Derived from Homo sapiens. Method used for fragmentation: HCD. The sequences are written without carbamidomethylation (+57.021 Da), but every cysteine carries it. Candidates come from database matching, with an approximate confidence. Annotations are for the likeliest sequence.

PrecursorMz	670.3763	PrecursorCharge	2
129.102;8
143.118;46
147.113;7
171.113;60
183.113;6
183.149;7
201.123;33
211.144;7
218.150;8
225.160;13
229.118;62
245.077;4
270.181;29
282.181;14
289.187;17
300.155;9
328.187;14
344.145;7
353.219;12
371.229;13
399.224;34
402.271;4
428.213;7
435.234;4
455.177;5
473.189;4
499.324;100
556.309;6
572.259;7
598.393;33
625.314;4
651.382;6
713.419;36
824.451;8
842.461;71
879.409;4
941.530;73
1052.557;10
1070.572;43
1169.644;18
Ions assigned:
499.324	y5
941.530	y9
842.461	y8
229.118	int(VE)
171.113	b2
143.118	a2
1070.572	y10
713.419	y7
399.224	b4
201.123	y2-NH3
598.393	y6
270.181	b3
1169.644	y11
289.187	y3
328.187	int(VVE)
282.181	int(PLA)
371.229	a4
353.219	int(PLAA)
1052.557	y10-H2O
218.150	y2
129.102	y1-H2O
824.451	y8-H2O
211.144	int(PL)
344.145	int(VED)
147.113	y1
183.149	int(PL-CO)
473.189	int(EVED)
245.077	int(ED)
402.271	y4
Rank 1: AVVEVEDVPLAAK (confidence 0.99)
Mods: none | Calculated monoisotopic mass: 1338.7395 Da | Precursor error: -1.1 ppm | Intensity explained: 92% | From protein: Transcription initiation factor TFIID subunit 7-like (TAF7L, Q5H9L4) | Position in protein: 140-152 | Species: Homo sapiens | Measured neutral mass: 1338.738 Da | Stretches of unproven order: A1-V2